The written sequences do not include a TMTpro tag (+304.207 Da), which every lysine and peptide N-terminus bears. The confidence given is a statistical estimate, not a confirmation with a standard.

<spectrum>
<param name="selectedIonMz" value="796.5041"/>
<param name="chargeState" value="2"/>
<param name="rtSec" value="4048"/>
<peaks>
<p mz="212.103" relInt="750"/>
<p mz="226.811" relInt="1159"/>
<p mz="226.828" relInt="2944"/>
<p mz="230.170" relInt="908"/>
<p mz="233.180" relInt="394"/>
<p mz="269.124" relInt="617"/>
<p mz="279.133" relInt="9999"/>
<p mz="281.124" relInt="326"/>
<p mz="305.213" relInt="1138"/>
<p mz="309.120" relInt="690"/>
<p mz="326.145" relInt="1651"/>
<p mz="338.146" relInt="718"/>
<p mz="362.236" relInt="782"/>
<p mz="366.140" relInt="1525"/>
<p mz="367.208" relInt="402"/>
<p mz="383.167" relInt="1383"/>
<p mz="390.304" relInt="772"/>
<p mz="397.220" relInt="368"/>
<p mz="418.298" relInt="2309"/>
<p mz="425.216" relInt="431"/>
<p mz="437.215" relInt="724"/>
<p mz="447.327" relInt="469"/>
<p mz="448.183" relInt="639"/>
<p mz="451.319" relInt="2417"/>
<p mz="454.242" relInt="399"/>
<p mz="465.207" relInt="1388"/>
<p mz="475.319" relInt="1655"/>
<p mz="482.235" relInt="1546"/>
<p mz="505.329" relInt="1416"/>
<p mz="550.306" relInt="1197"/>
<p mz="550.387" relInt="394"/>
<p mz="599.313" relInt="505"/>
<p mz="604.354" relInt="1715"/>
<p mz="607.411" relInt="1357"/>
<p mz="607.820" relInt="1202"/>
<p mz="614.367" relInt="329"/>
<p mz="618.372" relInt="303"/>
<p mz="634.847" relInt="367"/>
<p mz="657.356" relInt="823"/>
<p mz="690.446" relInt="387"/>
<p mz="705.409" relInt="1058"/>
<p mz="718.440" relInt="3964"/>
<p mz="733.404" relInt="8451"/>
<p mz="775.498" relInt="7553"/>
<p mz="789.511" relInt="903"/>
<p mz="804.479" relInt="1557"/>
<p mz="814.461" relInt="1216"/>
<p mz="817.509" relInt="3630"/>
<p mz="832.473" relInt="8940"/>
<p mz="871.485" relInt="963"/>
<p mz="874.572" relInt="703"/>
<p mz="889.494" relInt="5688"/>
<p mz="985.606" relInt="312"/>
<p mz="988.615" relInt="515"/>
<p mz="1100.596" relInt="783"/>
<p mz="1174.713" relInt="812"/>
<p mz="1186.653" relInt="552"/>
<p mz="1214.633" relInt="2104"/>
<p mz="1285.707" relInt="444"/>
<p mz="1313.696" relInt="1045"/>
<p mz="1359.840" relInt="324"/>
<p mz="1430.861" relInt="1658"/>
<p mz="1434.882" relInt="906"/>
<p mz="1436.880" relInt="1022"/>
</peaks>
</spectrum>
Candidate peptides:
* LSVNVPAGVK (secure)
Elemental formula: C60[13C]14H128N14[15N]4O19 | Theoretical neutral mass: 1590.9954 Da | Share of listed intensity explained: 28% | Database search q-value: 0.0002 | Protein: Chaperone protein DnaJ (dnaJ, Q6MGQ2) | Taxon: Bdellovibrio bacteriovorus | Observed mass: 1590.994 Da | Stretches of unproven order: P6-A7
Matched peaks: 305.213 -> intact tag, 390.304 -> a1, 418.298 -> b1, 451.319 -> y1, 505.329 -> b2, 550.387 -> y2, 607.411 -> y3, 690.446 -> a4, 718.440 -> b4, 775.498 -> y5, 789.511 -> a5, 817.509 -> b5, 874.572 -> y6, 985.606 -> b7, 988.615 -> y7, 1174.713 -> y9

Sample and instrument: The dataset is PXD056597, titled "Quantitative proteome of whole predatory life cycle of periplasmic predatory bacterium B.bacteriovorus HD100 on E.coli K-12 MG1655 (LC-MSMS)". The sample derives from Bdellovibrio bacteriovorus HD100. Sample details: strain: HD100 and K-12 MG1655; material: cell pellet; genotype: wild type; medium: Ca/HEPES buffer. The digestion used trypsin. Instrument: Orbitrap Fusion Lumos.